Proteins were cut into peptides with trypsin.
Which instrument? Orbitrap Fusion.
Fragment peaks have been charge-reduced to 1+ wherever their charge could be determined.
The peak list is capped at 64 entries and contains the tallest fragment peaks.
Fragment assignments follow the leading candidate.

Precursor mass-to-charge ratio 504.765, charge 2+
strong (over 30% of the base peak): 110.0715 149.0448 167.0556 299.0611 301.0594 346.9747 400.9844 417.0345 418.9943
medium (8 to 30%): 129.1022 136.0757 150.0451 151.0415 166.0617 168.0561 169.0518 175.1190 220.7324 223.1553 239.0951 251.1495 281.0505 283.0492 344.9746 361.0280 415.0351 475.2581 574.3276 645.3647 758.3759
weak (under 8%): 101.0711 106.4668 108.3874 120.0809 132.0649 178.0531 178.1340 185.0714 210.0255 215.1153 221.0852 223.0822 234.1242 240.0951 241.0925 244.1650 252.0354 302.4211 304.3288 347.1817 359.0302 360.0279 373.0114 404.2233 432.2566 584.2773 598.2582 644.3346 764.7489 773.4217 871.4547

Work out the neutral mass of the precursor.
Taking the proton mass 1.00728 off the m/z and then multiplying by 2 gives 1007.515 Da.

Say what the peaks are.
175.12,y1 +R
432.26,y4 +GSL
644.33,y6 +PD
758.38,y7 +N
871.45,y8 +L
251.15,b2 +HL
347.18,b3-H2O
223.16,a2
110.07,immonium H

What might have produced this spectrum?
HLNPDGSLR
P(correct): 98%
Runners-up: none in contention

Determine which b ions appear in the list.
b2.

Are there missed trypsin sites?
None were missed.

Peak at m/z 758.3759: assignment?
The ion at m/z 758.3759 is y7, corresponding to the last 7 residues (NPDGSLR), charge 1+.